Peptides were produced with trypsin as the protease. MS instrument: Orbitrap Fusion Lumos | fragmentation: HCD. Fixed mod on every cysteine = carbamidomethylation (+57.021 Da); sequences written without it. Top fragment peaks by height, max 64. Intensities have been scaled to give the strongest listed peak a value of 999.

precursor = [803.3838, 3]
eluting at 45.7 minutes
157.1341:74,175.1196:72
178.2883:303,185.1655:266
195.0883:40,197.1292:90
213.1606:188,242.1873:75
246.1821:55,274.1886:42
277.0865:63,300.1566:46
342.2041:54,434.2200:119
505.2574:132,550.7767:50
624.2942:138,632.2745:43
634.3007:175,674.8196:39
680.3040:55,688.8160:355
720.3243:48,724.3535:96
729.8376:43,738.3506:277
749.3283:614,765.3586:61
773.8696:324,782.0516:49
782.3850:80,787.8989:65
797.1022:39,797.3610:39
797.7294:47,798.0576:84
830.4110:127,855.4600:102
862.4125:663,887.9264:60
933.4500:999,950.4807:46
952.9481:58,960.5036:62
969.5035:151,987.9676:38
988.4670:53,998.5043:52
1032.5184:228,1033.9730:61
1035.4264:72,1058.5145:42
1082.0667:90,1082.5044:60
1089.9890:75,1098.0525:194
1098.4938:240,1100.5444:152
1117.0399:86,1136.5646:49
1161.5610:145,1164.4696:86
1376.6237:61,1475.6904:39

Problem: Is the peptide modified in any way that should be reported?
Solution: The answer is yes: oxidation on M11.

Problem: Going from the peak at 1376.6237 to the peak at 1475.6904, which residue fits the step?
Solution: Here the gap is 99.0667, a match for valine (V) with its residue mass of 99.0684.

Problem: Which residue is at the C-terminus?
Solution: Arginine (R)

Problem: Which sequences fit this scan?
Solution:
- VIEGDKNVNMM(+15.99)EVAIDEACVR: 0.99

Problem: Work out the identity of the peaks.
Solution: {"933.4500": "y8", "862.4125": "y7", "749.3283": "y6", "688.8160": "b12^2+", "773.8696": "b14^2+", "738.3506": "b13^2+", "185.1655": "a2", "1098.4938": "y19^2+", "1032.5184": "y9", "213.1606": "b2", "634.3007": "y5", "1100.5444": "b10", "969.5035": "b9", "1161.5610": "y10", "624.2942": "b11^2+", "505.2574": "y4", "830.4110": "b15^2+", "434.2200": "y3", "855.4600": "b8", "782.3850": "precursor-CH4SO^3+ isotope", "1089.9890": "y19-NH3^2+", "175.1196": "y1", "277.0865": "int. M(+15.99)E", "1033.9730": "y18^2+", "1376.6237": "b12", "765.3586": "b14-NH3^2+", "887.9264": "b16^2+", "680.3040": "b12-NH3^2+", "342.2041": "b3", "988.4670": "b18^2+ isotope", "550.7767": "b10^2+", "782.0516": "precursor-CH4SO^3+", "720.3243": "y12^2+", "300.1566": "int. IEG", "729.8376": "b13-NH3^2+", "274.1886": "y2", "1475.6904": "b13", "987.9676": "b18^2+"}